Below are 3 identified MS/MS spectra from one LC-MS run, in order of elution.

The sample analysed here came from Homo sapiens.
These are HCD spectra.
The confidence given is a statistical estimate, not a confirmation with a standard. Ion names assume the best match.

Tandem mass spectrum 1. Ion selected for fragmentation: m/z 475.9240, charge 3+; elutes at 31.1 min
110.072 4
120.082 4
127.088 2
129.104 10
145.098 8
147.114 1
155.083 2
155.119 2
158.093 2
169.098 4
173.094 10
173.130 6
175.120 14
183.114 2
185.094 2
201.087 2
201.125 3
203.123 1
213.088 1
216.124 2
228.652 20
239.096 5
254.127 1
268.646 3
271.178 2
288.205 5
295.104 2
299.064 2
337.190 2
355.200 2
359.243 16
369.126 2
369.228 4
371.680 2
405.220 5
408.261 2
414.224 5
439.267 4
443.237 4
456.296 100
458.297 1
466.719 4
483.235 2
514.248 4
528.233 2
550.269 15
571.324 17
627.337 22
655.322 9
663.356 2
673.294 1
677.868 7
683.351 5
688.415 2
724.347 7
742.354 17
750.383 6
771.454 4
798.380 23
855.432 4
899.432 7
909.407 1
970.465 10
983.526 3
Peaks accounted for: a2 at 145.098 | b2-18 at 155.083 | y1-17 at 158.093 | internal PA at 169.098 | b2 at 173.094 | internal SI-28 at 173.130 | y1 at 175.120 | internal SI-18 at 183.114 | internal PN[Deamidated]-28 at 185.094 | internal SI at 201.125 | internal PN[Deamidated] at 213.088 | y4^2 at 228.652 | y2-17 at 271.178 | y2 at 288.205 | y3 at 359.243 | b7^2 at 371.680 | y4-17 at 439.267 | b4 at 443.237 | y4 at 456.296 | internal NRPN[Deamidated] at 483.235 | internal PN[Deamidated]SID at 528.233 | y5 at 571.324 | y11^2 at 627.337 | b6 at 655.322 | y12^2 at 677.868 | b7-18 at 724.347 | b7 at 742.354 | b8 at 855.432 | b9 at 970.465 | y9 at 983.526
Sequence: ATNRPN[Deamidated]SIDPALR (98%)
Calculated monoisotopic mass: 1424.7372 Da | Error: +9.1 ppm | Explained intensity: 69% | Measured neutral mass: 1424.750 Da

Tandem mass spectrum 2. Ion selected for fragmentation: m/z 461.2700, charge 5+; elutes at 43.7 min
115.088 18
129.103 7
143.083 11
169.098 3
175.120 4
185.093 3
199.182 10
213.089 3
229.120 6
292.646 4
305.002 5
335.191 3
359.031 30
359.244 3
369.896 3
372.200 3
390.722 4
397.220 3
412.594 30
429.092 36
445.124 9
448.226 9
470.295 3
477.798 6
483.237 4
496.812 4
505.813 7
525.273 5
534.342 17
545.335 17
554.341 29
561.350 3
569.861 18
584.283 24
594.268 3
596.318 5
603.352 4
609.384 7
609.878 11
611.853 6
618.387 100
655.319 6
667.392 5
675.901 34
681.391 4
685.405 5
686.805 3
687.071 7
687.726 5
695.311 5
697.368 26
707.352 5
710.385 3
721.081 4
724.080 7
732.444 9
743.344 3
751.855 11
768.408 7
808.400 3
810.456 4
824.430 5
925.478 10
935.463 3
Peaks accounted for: a2 at 115.088 | y1-18 at 129.103 | b2 at 143.083 | internal PA at 169.098 | internal PD-28 at 185.093 | internal PD at 213.089 | internal DI at 229.120 | internal TNR at 372.200 | y11^3 at 412.594 | y8^2 at 477.798 | internal NRPD at 483.237 | b10-18^2 at 525.273 | y9^2 at 534.342 | y10-17^2 at 561.350 | y10^2 at 569.861 | y11-18^2 at 609.384 | y11-17^2 at 609.878 | y11^2 at 618.387 | y6-18 at 667.392 | y12^2 at 675.901 | y6 at 685.405 | y18^3 at 687.071 | y13^2 at 732.444
Sequence: AATNRPDIIDPAILRPGRLDK (90%)
Calculated monoisotopic mass: 2301.2917 Da | Error: +9.5 ppm | Explained intensity: 48% | Measured neutral mass: 2301.314 Da

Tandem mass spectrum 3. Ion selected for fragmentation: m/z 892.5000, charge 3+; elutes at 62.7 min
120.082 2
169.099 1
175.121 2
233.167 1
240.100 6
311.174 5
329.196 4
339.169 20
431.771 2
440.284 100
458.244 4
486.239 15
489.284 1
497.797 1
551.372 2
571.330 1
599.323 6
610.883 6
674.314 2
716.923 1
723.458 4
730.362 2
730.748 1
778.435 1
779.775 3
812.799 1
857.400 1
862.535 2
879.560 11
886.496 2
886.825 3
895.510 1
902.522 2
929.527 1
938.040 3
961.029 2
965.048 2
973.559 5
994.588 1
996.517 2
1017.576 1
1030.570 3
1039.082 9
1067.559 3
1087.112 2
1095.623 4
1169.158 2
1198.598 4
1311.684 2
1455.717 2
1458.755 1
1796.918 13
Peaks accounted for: Imm-F at 120.082 | internal PA at 169.099 | y1 at 175.121 | y3 at 329.196 | y8-17^2 at 431.771 | y8^2 at 440.284 | y9-17^2 at 489.284 | y9^2 at 497.797 | internal PALLR at 551.372 | y11^2 at 610.883 | y13^2 at 716.923 | y8-17 at 862.535 | y8 at 879.560 | precursor-18^3 at 886.496 | precursor-17^3 at 886.825 | y16^2 at 902.522 | y17-17^2 at 929.527 | y17^2 at 938.040 | y9 at 994.588 | b16 at 1796.918
Sequence: [Acetyl]-QDVFVIGATNRPDLLDPALLRPGR (90%)
Calculated monoisotopic mass: 2674.4555 Da | Error: +8.5 ppm | Explained intensity: 57% | Measured neutral mass: 2674.478 Da